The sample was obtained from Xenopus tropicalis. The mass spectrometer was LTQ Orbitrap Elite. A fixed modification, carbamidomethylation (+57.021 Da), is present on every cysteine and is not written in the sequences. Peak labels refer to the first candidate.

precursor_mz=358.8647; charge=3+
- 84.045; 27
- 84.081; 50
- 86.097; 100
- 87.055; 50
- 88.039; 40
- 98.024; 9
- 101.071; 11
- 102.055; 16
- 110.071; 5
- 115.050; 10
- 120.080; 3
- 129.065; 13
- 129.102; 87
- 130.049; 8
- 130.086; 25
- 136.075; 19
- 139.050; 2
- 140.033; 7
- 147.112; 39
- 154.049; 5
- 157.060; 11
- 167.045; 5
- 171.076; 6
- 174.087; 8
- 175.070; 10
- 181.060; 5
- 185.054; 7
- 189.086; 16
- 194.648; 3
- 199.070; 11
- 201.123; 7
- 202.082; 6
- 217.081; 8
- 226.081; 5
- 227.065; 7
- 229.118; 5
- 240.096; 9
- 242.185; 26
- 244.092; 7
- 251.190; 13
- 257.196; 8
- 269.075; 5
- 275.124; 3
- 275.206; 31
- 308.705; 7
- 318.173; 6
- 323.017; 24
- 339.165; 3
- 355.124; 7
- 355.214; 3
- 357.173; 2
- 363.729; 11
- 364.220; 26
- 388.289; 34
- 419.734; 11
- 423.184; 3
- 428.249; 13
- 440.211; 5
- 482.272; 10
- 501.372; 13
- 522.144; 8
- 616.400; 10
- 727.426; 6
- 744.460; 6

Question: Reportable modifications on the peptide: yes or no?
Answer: Yes - deamidation on N5.

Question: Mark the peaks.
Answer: 147.112 (y1 +K); 275.206 (y2 +K); 388.289 (y3 +L); 194.648 (y3++); 501.372 (y4 +I); 251.190 (y4++); 616.400 (y5 +N[+0.9840]); 308.705 (y5++); 744.460 (y6 +Q); 202.082 (b2 +NS); 129.102 (y1-H2O); 130.086 (y1-NH3); 257.196 (y2-H2O); 727.426 (y6-NH3); 364.220 (y6-NH3++); 428.249 (y7-H2O++); 185.054 (b2-NH3); 87.055 (a1); 174.087 (a2); 189.086 (internal SE-CO); 199.070 (internal SE-H2O); 201.123 (internal N[+0.9840]I-CO); 217.081 (internal SE); 229.118 (internal N[+0.9840]I); 242.185 (internal LK); 244.092 (internal QN[+0.9840]); 357.173 (internal QN[+0.9840]I); 84.045 (imm E-H2O); 84.081 (imm K-NH3); 86.097 (imm L/I); 101.071 (imm Q); 102.055 (imm E)

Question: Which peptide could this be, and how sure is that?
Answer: NSEQN[+0.9840]ILKK (confidence 99%)

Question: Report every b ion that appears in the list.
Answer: b2.

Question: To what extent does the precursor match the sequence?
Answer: The m/z should be 358.8645 in theory, so the error is +0.5 ppm.

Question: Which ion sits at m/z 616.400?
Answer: m/z 616.400 is labelled y5, which refers to the last 5 residues (NILKK), charge 1+.